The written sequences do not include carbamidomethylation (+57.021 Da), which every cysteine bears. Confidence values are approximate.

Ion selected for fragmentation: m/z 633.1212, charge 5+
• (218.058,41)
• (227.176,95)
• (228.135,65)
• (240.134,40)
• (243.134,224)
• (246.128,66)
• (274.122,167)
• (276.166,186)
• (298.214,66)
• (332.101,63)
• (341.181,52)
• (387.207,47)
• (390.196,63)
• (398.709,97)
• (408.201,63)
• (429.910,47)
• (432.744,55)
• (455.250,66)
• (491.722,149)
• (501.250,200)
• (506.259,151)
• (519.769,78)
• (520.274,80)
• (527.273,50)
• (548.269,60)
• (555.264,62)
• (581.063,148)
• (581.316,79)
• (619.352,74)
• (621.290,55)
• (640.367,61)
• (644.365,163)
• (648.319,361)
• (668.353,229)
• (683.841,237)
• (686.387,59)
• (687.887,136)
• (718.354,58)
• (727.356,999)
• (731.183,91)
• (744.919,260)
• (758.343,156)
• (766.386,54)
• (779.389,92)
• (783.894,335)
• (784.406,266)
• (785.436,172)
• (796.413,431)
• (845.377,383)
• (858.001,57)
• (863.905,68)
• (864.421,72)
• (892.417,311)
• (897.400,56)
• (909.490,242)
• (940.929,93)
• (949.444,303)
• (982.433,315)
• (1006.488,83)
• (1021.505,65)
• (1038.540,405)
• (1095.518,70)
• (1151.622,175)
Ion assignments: {"y_2 +TR": 276.17, "y_4 +TE": 506.26, "y_5 +D": 621.29, "y_6 +H": 758.34, "y_7 +S": 845.38, "y_8 +H": 982.43, "y_8++": 491.72, "y_9 +L": 1095.52, "y_9++": 548.27, "y_11++ +SL": 648.32, "y_12++ +A": 683.84, "y_13++ +S": 727.36, "y_14++ +L": 783.89, "y_15++ +C": 863.91, "y_16++ +G": 892.42, "y_17++ +N": 949.44, "b_4": 408.20, "b_5 +F": 555.26, "b_6 +L": 668.35, "b_7 +Q": 796.41, "b_7++": 398.71, "b_8 +L": 909.49, "b_8++": 455.25, "b_9 +E": 1038.54, "b_9++": 519.77, "b_10 +L": 1151.62, "y_13-H2O++": 718.35, "y_17-NH3++": 940.93, "b_4-H2O": 390.20, "b_7-NH3": 779.39, "b_9-NH3": 1021.51, "a_5": 527.27, "internal GC": 218.06, "internal LI": 227.18, "internal IN": 228.14, "internal LE": 243.13, "internal CL-CO": 246.13, "internal CL": 274.12, "internal NGC": 332.10, "b_9++ 13C": 520.27}
Putative IDs:
1) NGVHFLQLELINGCLSASLLHSHDTETR - 99%
Modified residues: only the fixed ones
Chemical formula: C136H217N41O44S
Calculated mass: 3160.5724 Da
Share of listed intensity explained: 76%
Backbone bonds with an ion: 21 of 27
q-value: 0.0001
Protein: Guanine nucleotide-exchange factor SEC12 (Preb, Q9WUQ2)
Residues: 43-70
Protein's organism: Mus musculus
Precursor neutral mass: 3160.570 Da
Residues whose order the peaks leave open: N1-H4, S18-L19, T25-E26, T27-R28

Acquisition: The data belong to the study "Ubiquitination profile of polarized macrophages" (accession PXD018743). The specimen is from Mus musculus. Sample conditions: material: macrophages; treatment: lipopolysaccharide; extract: K-ε-GG ubiquitin remnant peptide enrichment. For digestion, trypsin was used. MS/MS on Q Exactive, fragmentation by HCD.